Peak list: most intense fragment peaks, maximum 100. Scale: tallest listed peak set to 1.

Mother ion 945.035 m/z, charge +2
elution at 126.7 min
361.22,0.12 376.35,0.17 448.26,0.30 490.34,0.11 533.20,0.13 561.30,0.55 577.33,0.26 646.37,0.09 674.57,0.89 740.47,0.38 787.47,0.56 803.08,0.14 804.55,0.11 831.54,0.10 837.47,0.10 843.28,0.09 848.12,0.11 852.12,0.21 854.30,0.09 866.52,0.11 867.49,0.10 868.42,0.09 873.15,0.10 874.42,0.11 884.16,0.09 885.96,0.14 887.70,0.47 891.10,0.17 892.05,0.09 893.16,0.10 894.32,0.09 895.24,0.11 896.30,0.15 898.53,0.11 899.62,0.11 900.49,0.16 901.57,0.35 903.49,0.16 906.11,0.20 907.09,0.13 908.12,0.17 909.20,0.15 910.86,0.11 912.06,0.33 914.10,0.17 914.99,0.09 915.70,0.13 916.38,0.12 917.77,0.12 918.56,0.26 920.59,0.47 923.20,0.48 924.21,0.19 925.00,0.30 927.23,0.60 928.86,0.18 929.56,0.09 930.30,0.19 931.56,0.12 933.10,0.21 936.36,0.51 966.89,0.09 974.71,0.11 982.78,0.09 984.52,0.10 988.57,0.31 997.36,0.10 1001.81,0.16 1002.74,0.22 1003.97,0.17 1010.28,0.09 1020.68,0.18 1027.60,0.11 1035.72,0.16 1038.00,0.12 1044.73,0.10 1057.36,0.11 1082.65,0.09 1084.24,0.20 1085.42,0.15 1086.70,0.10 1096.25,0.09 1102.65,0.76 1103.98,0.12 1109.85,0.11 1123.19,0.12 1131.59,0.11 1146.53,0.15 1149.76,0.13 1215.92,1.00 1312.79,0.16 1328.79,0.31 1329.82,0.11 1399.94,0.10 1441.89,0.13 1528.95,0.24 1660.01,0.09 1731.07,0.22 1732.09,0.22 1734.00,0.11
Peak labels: 376.35 = y1, 490.34 = y2, 577.33 = y3, 740.47 = y4, 887.70 = y5, 988.57 = y6, 1102.65 = y7, 1215.92 = y8, 1328.79 = y9, 1441.89 = y10, 1528.95 = y11, 361.22 = b1, 448.26 = b2, 561.30 = b3, 674.57 = b4, 787.47 = b5, 901.57 = b6, 1002.74 = b7, 1149.76 = b8, 1312.79 = b9, 1399.94 = b10, 1131.59 = b8-H2O, 646.37 = a4, 936.36 = precursor-H2O²⁺, 1329.82 = y9 13C
Candidate sequences:
1. [TMT6plex]-MSLIINTFYSNK[TMT6plex] [confident]
Share of listed intensity explained: 42%
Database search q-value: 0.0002
Observed mass: 1888.055 Da

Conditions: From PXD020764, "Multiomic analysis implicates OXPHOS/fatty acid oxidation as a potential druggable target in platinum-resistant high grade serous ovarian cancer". The sample was sourced from Homo sapiens. Paired high grade serous ovarian cancer cell lines taken from three patients before and after acquiring platinum resistance were treated with carboplatin (8 and 24 hours) or vehicle, in biological triplicate, and profiled by multiomics to find pathways linked to resistance. These runs are the acetylome of the cell lines, multiplexed as six TMT-10plex groups, each with a pooled bridge channel. Sample conditions: material: cells; health: high grade serous ovarian cancer; extract: acetyl-lysine peptide enrichment (acetylome); multiplexed conditions: cell line pairs (platinum-sensitive and resistant), carboplatin 8 h, 24 h or vehicle, plus bridge channel. Peptides were produced with trypsin as the protease. Fragment spectra were generated by CID and measured on Orbitrap Fusion. MS2 resolution: low (0.5 m/z tolerance).